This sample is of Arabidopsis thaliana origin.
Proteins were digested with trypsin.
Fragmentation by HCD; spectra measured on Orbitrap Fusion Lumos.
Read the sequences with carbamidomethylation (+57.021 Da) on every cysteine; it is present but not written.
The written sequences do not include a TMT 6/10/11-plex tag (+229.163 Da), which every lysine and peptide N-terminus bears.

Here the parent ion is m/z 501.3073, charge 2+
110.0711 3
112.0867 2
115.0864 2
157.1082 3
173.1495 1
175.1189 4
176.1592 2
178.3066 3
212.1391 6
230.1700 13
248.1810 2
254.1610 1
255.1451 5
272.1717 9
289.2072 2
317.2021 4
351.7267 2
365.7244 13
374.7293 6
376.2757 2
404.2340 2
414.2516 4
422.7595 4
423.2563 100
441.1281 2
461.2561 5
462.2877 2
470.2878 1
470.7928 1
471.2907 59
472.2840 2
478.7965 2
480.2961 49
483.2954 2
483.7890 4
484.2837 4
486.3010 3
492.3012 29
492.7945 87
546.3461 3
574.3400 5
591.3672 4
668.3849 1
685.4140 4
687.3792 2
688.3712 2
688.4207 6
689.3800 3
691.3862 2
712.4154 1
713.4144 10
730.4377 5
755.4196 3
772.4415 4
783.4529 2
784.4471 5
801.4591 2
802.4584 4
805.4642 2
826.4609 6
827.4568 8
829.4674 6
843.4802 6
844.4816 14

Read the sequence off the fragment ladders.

The neutral mass calculated from the precursor m/z 501.3073 and charge 2+ is 1000.600 Da.

From a start of water plus a proton (19.018), the y ions read from the C-terminal end:
y1 175.1189: +156.1011 = R
y2 272.1717: +97.0528 = P
y ion 685.4140: +413.2423 = a gap, not read here
What remains between the final y ion and the whole peptide (MH+)? 316.19 = S with the terminal +229.16

Start at 1.007 (a proton) and follow the b series from the N-terminus:
b1 317.2021: +316.1948 = S with the terminal +229.16
b2 404.2340: +87.0319 = S
b3 461.2561: +57.0221 = G
b4 574.3400: +113.0839 = L/I
b5 730.4377: +156.0977 = R
Remainder from the last b ion to MH+ minus water: 253.16 = a gap that may be P + R (this step gives no order)

For the matched peptide, SSGLRPR, the calculated mass is 1000.598 Da. Caveat: nothing in these steps tells L from I.

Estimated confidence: 0.95
Identified fragments:
| m/z | ion |
|---|---|
| 492.7945 | prec-NH3++ |
| 492.3012 | prec-H2O++ |
| 230.1700 | tag ion |
| 365.7244 | b5++ |
| 713.4144 | b5-NH3 |
| 272.1717 | y2 |
| 255.1451 | y2-NH3 |
| 574.3400 | b4 |
| 730.4377 | b5 |
| 461.2561 | b3 |
| 685.4140 | y6 |
| 317.2021 | b1 |
| 175.1189 | y1 |
| 414.2516 | b6++ |
| 546.3461 | a4 |
| 157.1082 | y1-H2O |
| 404.2340 | b2 |
| 112.0867 | immonium R-NH3 |
| 289.2072 | a1 |
| 668.3849 | y6-NH3 |
| 254.1610 | y2-H2O |